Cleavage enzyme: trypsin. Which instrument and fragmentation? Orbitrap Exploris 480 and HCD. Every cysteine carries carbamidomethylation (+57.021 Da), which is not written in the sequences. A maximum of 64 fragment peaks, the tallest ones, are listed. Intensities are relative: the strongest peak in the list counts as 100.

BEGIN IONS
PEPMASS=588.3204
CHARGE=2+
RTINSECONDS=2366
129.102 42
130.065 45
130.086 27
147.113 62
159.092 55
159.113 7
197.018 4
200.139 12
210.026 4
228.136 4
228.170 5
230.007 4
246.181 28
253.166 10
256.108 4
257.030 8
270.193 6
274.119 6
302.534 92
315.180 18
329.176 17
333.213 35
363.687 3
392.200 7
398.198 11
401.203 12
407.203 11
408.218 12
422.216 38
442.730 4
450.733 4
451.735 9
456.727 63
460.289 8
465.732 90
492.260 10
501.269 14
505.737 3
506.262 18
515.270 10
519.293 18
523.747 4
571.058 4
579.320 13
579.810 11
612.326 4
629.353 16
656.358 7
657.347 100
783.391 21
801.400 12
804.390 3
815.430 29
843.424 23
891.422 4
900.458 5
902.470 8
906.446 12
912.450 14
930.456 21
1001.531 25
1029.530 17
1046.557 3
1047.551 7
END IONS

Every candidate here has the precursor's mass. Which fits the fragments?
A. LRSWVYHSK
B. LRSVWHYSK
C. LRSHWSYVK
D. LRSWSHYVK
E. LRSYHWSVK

The answer is LRSYHWSVK, option E. Matched b and y ion counts: 5 for A, 5 for B, 8 for C, 8 for D and 14 for E.

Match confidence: high, 99%
Fragment assignments:
129.102  y1-H2O+
130.086  y1-NH3+
147.113  y1+
159.092  immonium W
228.170  y2-H2O+
246.181  y2+
253.166  b2-NH3+
256.108  int WS-H2O
270.193  b2+
274.119  int WS
329.176  b5++
333.213  y3+
401.203  y6-H2O++
407.203  int RSY
422.216  b6++
456.727  b7-H2O++
465.732  b7++
506.262  b8-H2O++
515.270  b8++
519.293  y4+
579.320  precursor-H2O++
579.810  precursor-NH3++
629.353  a5+
657.347  b5+
801.400  y6-H2O+
815.430  a6+
843.424  b6+
906.446  y7+
912.450  b7-H2O+
930.456  b7+
1001.531  a8+
1029.530  b8+